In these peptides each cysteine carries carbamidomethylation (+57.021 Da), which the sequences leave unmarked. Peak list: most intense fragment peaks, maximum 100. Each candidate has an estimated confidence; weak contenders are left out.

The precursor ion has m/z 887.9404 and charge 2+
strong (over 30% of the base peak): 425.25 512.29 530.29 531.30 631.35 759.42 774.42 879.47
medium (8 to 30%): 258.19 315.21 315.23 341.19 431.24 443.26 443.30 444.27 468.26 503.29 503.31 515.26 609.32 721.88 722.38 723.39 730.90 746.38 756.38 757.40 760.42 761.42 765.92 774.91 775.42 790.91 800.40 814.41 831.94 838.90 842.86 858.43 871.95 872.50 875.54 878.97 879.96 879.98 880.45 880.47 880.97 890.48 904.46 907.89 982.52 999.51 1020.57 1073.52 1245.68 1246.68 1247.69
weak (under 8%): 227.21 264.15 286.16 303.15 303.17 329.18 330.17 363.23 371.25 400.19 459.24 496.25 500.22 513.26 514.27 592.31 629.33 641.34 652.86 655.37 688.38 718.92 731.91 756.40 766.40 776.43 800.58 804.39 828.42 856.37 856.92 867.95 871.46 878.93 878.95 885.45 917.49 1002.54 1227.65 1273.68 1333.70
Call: LNSQSPEFLQQDNVR 0.99
Mass error: +0.9 ppm
Share of listed intensity explained: 44%
Bonds covered: 9 of 14
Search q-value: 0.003
Protein match: Very long-chain fatty acid transport protein (FAT1, P38225)
Location: 227-241
Termini: one end was not made by the enzyme
Residues whose order the peaks leave open: L1-N2, P6-E7, D12-R15
Peak assignments: y4 503.29; y5 +Q 631.35; y6 +Q 759.42; y7 +L 872.50; y10 +PEF 1245.68; y12 2+ +QS 730.90; y13 2+ +S 774.42; b3 +LNS 315.21; b4 +Q 443.26; b5 +S 530.29; b7 +PE 756.38; y3-NH3 371.25; y8-NH3 1002.54; y10-H2O 1227.65; b4-H2O 425.25; b5-H2O 512.29; b6-H2O 609.32; b8-H2O 885.45; b9-NH3 999.51; precursor-H2O 2+ 878.97; b5 M+1 531.30; y6 M+1 760.42; y10 M+1 1246.68

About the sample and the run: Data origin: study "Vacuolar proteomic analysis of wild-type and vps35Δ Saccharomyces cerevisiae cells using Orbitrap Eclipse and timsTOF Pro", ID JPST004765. The specimen is from Saccharomyces cerevisiae. The sample: strain: BY4741; material: isolated vacuoles; genotype: wild type; time: stationary phase. Enzymatic digestion was performed using trypsin. The fragment scans are low resolution (about ±0.5 m/z).